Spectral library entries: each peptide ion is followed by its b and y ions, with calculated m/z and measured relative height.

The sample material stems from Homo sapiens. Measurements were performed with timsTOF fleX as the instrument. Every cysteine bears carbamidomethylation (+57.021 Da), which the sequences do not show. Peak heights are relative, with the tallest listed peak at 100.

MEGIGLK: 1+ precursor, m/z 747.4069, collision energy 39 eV
488.217[100%] b5
601.301[69%] b6
431.196[64%] b4
317.218[61%] y3
487.324[56%] y5
318.112[45%] b3
430.302[42%] y4
261.090[37%] b2
616.366[37%] y6

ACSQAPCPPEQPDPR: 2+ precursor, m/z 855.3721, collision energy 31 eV
484.251[100%] y4
935.458[52%] y8
447.166[36%] b4
1192.542[35%] y10
518.203[33%] b5
1226.493[31%] b11
272.172[11%] y2

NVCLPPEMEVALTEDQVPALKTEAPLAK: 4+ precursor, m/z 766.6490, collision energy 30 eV
569.845[100%] y11 2+
941.422[62%] b8
740.922[58%] y14 2+
912.509[56%] y17 2+
855.967[48%] y16 2+
584.286[46%] b5
805.443[46%] y15 2+
374.149[46%] b3
997.562[42%] y19 2+
1138.683[41%] y11
729.414[41%] y7
1192.125[37%] y22 2+
683.409[37%] y13 2+
1169.533[37%] b10
214.119[35%] b2
948.028[30%] y18 2+
1240.570[20%] b11
810.381[16%] b7
1070.464[15%] b9
487.233[13%] b4

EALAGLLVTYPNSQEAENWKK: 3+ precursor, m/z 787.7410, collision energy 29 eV
314.171[100%] b3
797.878[94%] y13 2+
903.955[93%] y15 2+
747.355[83%] y12 2+
989.007[74%] y17 2+
1081.068[65%] y19 2+
665.823[57%] y11 2+
847.413[57%] y14 2+
1024.526[56%] y18 2+
385.208[54%] b4
555.314[54%] b6
668.398[54%] b7
904.452[54%] y7
960.497[44%] y16 2+
442.230[42%] b5
767.466[38%] b8
516.759[36%] y8 2+
201.087[35%] b2
868.514[33%] b9
1330.639[28%] y11
575.330[25%] y4

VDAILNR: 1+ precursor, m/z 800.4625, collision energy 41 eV
402.246[100%] y3
286.140[98%] b3
586.367[73%] y5
701.394[70%] y6
399.224[67%] b4
515.330[66%] y4

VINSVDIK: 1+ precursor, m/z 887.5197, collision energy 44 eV
327.203[100%] b3
375.224[95%] y3
628.330[95%] b6
741.414[91%] b7
788.451[75%] y7
675.367[69%] y6
561.324[66%] y5
414.235[64%] b4

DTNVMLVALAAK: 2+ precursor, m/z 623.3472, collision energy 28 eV
816.501[100%] y8
473.308[94%] y5
561.234[73%] b5
572.377[71%] y6
402.271[70%] y4
331.125[59%] b3
685.461[51%] y7
773.386[51%] b7
915.570[45%] y9
430.193[44%] b4
289.187[42%] y3
674.318[42%] b6
1029.613[37%] y10
957.507[34%] b9
844.423[31%] b8

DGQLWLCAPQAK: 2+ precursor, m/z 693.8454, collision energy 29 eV
674.329[100%] y6
414.198[89%] b4
443.261[79%] y4
514.298[68%] y5
713.362[66%] b6
973.492[66%] y8
1086.576[55%] y9
301.114[53%] b3
787.413[45%] y7
944.429[42%] b8
873.392[34%] b7
1169.541[34%] b10
600.278[32%] b5

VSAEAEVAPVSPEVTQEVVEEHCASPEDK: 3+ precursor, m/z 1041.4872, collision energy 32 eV
757.373[100%] b8
1041.968[98%] y18 2+
1219.063[66%] y22 2+
1183.544[54%] y21 2+
686.336[46%] b7
587.267[45%] b6
387.187[43%] b4
1268.597[30%] y23 2+
458.225[20%] b5
1040.526[16%] b11
1333.119[16%] y24 2+